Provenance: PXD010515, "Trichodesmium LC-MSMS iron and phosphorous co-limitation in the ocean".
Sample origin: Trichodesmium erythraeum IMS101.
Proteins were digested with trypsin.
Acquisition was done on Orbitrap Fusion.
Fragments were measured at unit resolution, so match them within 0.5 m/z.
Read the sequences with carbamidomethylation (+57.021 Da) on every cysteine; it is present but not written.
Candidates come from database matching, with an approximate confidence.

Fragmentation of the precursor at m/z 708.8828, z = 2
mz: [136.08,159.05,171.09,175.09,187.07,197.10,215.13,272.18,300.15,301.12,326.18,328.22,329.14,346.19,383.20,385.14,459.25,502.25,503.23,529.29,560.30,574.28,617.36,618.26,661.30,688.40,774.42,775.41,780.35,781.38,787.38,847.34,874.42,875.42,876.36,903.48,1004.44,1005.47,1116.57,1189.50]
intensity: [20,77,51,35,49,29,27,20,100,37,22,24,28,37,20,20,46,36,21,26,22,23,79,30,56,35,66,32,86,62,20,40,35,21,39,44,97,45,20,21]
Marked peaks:
  346.19 y3
  459.25 y4
  574.28 y5
  661.30 y6
  774.42 y7
  903.48 y8
  1004.44 y9
  171.09 b2
  300.15 b3
  328.22 y3-H2O
  329.14 y3-NH3
  272.18 a3
  385.14 a4
  775.41 y7 isotope
  1005.47 y9 isotope
ID: IGEITELSDIQAK [99%]
Mods: none | Elemental formula: C61H105N15O23 | Share of listed intensity explained: 43% | Bonds covered: 9 of 12 | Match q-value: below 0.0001 | From protein: S-adenosylmethionine synthase (metK, Q10VU5) | Protein positions: 205-217